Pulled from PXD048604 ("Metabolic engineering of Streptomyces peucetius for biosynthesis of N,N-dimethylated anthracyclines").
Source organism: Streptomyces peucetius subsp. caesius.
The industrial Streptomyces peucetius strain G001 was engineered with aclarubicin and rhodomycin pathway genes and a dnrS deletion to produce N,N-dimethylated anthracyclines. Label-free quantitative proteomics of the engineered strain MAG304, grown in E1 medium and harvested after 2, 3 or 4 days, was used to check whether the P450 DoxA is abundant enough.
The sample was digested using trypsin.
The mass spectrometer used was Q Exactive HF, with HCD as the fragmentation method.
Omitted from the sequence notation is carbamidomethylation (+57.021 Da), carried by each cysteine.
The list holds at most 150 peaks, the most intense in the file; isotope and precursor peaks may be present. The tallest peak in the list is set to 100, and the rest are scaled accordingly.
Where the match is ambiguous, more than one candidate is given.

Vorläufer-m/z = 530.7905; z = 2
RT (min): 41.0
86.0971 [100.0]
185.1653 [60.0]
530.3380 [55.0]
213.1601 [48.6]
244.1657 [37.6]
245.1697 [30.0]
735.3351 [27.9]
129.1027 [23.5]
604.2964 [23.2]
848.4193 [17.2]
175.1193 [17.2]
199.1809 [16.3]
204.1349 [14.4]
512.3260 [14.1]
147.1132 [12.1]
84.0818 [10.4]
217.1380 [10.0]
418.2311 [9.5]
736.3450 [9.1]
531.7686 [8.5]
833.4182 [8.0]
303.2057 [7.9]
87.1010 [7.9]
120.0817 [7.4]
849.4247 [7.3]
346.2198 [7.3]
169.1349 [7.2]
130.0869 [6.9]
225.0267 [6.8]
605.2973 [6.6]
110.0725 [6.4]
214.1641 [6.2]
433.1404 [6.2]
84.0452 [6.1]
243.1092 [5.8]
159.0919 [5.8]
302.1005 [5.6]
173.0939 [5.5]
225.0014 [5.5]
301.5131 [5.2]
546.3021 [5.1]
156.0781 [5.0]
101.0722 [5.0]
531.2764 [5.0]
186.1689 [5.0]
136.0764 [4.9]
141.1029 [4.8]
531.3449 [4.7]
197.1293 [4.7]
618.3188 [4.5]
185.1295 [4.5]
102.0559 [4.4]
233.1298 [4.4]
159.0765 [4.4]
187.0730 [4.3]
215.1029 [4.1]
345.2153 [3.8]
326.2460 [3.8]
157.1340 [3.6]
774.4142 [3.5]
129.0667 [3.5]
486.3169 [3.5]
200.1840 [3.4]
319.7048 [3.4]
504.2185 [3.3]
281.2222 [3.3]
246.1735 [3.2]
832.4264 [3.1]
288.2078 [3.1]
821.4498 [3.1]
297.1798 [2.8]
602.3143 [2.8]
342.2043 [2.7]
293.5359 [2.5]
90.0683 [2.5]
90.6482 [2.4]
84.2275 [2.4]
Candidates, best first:
- VLIMGEDVGK | firm, 99%
Mods: none; Calculated monoisotopic mass: 1059.5634 Da; Error: +2.8 ppm; Share of listed intensity explained: 54%; Bonds covered: 7 of 9; From protein: 3-methyl-2-oxobutanoate dehydrogenase (2-methylpropanoyl-transferring) (OGH68_18970, A0ABY6I8M9); Protein positions: 26-35; Protein's organism: Streptomyces peucetius; Order not fixed by the main ion series: V1-L2, G5-E6
Ions assigned: y(1) = 147.11 | y(2) = 204.13 | y(3) = 303.21 | y(4) = 418.23 | y(6) = 604.30 | y(7) = 735.34 | y(8) = 848.42 | b(2) = 213.16 | b(3) = 326.25 | y(1)-H2O = 129.10 | y(1)-NH3 = 130.09 | a(2) = 185.17 | int(GE-CO) = 159.08 | int(GE) = 187.07 | int(DV) = 215.10 | int(GED) = 302.10 | int(MGED) = 433.14 | immonium E-H2O = 84.05 | immonium K-NH3 = 84.08 | immonium L/I = 86.10 | immonium E = 102.06 | immonium L/I isotope = 87.10 | a(2) isotope = 186.17 | b(2) isotope = 214.16 | y(6) isotope = 605.30 | y(7) isotope = 736.35 | y(8) isotope = 849.42